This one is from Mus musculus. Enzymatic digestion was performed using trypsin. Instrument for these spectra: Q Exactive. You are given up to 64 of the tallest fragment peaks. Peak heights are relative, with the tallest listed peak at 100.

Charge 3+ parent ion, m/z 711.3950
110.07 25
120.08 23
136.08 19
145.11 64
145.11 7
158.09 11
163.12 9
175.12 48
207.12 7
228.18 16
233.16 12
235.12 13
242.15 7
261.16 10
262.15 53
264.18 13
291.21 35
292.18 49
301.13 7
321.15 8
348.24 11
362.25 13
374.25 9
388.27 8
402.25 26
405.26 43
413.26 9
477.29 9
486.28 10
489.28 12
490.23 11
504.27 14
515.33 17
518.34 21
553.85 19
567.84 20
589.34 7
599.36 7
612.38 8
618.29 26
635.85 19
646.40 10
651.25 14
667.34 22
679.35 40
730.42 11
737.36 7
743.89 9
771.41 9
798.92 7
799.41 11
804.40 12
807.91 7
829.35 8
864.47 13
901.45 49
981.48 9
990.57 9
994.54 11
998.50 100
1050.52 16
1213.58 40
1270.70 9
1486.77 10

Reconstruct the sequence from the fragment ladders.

For precursor m/z 711.3950 and charge 3+: neutral mass 2131.163 Da.

y ions read from the C-terminal end; the starting point is water plus a proton (19.018):
y1 175.12: +156.10 = R
y2 262.15: +87.03 = S
y4 504.27: +242.12 = possibly E + L/I, or N + Q (order not shown)
y5 667.34: +163.07 = Y
y6 804.40: +137.06 = H
y7 901.45: +97.05 = P
y8 998.50: +97.05 = P
y9 1270.70: +272.20 = K(+144.10)
y11 1486.77: +216.07 = possibly D + T, or E + S (order not shown)
From the end of the y ladder to the whole peptide (MH+): 645.40 = an unresolved gap

b series from the N-terminal end, starting value H+ (1.007):
b1 292.18: +291.17 = F with the terminal +144.10
b2 405.26: +113.08 = L/I
b3 518.34: +113.08 = L/I
b4 646.40: +128.06 = Q

What the steps support is [+144.1021]-FLLQ{216.07}K[+144.1021]PPHY{242.12}SR; they leave the rest open. L stands for leucine or isoleucine, which have the same mass.

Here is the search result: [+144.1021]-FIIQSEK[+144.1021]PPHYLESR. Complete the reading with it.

- SE: calculated 216.075, observed 216.07
- LE: calculated 242.127, observed 242.12
Calculated mass 2131.167 Da; observed 2131.163 Da.

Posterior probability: 99%
Peak identities:
175.12 y1
262.15 y2
504.27 y4
667.34 y5
804.40 y6
901.45 y7
998.50 y8
1270.70 y9
635.85 y9^2
1486.77 y11
743.89 y11^2
807.91 y12^2
864.47 y13^2
292.18 b1
405.26 b2
518.34 b3
646.40 b4
567.84 b7^2
158.09 y1-17
981.48 y8-17
798.92 y12-18^2
799.41 y12-17^2
264.18 a1
207.12 internal PH-28
235.12 internal PH
242.15 internal IQ
301.13 internal HY
374.25 internal EK[+144.1021]-28
402.25 internal EK[+144.1021]
489.28 internal SEK[+144.1021]
737.36 internal PPHYLE
110.07 imm H
120.08 imm F
136.08 imm Y
145.11 whole tag